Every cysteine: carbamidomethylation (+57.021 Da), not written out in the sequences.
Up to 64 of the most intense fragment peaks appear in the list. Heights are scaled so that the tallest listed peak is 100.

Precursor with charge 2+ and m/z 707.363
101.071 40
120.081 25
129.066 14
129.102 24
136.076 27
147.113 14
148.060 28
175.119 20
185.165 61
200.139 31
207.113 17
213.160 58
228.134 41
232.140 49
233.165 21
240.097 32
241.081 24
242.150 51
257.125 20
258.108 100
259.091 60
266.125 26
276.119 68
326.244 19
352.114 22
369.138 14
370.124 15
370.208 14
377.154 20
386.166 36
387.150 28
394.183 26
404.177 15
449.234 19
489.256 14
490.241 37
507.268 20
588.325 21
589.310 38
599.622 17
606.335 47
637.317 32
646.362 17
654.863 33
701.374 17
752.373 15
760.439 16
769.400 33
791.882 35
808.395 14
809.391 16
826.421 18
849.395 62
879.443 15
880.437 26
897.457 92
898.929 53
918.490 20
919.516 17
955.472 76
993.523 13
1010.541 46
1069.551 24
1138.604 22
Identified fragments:
148.060: y(1)+
276.119: y(2)+
404.177: y(3)+
266.125: b(2)+
394.183: b(3)+
507.268: b(4)+
606.335: b(5)+
769.400: b(6)+
826.421: b(7)+
897.457: b(8)+
449.234: b(8)++
1010.541: b(9)+
1138.604: b(10)+
258.108: y(2)-H2O+
259.091: y(2)-NH3+
386.166: y(3)-H2O+
387.150: y(3)-NH3+
377.154: b(3)-NH3+
489.256: b(4)-H2O+
490.241: b(4)-NH3+
588.325: b(5)-H2O+
589.310: b(5)-NH3+
752.373: b(6)-NH3+
809.391: b(7)-NH3+
879.443: b(8)-H2O+
880.437: b(8)-NH3+
993.523: b(9)-NH3+
101.071: a(1)+
129.066: GA internal
185.165: LV-CO internal
213.160: LV internal
242.150: QL internal
257.125: QQ internal
370.208: LQQ internal
136.076: Imm-Y
Leading candidate: QHQLVYGALQQE (almost certain, 99%)
Mods: none | Share of listed intensity explained: 60% | Bonds covered: 10 of 11 | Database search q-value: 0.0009 | Precursor neutral mass: 1412.711 Da | Specificity: one end was not made by the enzyme | Order not fixed by the main ion series: Q1-H2

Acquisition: Digestion of the proteins employed trypsin. Instrument: Q Exactive (fragmentation by HCD).